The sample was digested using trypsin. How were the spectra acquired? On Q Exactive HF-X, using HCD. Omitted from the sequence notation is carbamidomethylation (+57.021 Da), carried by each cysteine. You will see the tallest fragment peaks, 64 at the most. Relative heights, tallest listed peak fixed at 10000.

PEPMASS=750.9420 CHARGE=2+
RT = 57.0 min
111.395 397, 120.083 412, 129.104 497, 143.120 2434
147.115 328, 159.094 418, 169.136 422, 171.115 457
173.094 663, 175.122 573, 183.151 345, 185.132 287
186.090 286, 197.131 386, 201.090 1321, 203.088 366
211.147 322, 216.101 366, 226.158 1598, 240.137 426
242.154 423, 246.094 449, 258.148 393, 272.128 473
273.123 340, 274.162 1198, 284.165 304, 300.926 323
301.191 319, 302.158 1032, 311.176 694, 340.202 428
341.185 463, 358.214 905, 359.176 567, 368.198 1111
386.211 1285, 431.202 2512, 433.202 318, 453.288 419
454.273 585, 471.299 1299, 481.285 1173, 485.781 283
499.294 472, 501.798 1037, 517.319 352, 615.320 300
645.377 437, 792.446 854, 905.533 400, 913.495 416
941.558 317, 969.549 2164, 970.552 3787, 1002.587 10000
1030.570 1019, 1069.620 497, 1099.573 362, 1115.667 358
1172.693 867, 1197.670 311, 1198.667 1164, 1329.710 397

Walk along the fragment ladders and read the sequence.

The neutral mass of the precursor (m/z 750.9420, 2+) is 1499.869 Da.

y series, C-terminal end first, starting from the mass of water plus a proton (19.018):
y1 175.122: +156.104 = R
y? 517.319: +342.197 = a mass that would fit R + W
y? 645.377: +128.058 = Q
y? 792.446: +147.069 = F
y? 905.533: +113.087 = L/I
y? 1002.587: +97.054 = P
y? 1115.667: +113.080 = L/I
y? 1172.693: +57.026 = G
MH+ - last y ion: 328.18 = residues not identified by this step

b series, reading in from the N-terminus, initial value a proton (1.007):
b2 171.115: +170.108 = a mass that would fit A + V, or G + L/I
b3 258.148: +87.033 = S
b? 386.211: +128.063 = a mass that would fit Q, or A + G
b? 499.294: +113.083 = L/I

Between the cleavages of b 258.148 and y 1172.693, by the precursor mass: 71.04 = A

What the steps support is <170.108>SAGLPLFQ<342.197>R; they leave the rest open. Any L could be I.

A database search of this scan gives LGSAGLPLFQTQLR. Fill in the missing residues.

LG weighs 170.106, for the gap of 170.108.
TQL weighs 342.190, for the gap of 342.197.
The whole peptide comes to 1499.846 Da, against 1499.869 measured.

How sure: 0.99
Matched peaks: y1 (175.122), y4 (517.319), y5 (645.377), y6 (792.446), y7 (905.533), y8 (1002.587), y8 2+ (501.798), y9 (1115.667), y10 (1172.693), b2 (171.115), b3 (258.148), b5 (386.211), b6 (499.294), b3-H2O (240.137), b4-H2O (311.176), b5-H2O (368.198), b6-H2O (481.285), a2 (143.120), a5 (358.214), a6 (471.299), internal LP-CO (183.151), internal LP (211.147), internal GSA (216.101), internal QL (242.154), internal GSAG (273.123), Imm-F (120.083)
Apparently also in the isolation window: AEAEWNALFASYK (2+, m/z 750.37): y1 (147.115), b2 (201.090), b3 (272.128), y5 (615.320), y8 (913.495), y9 (1099.573)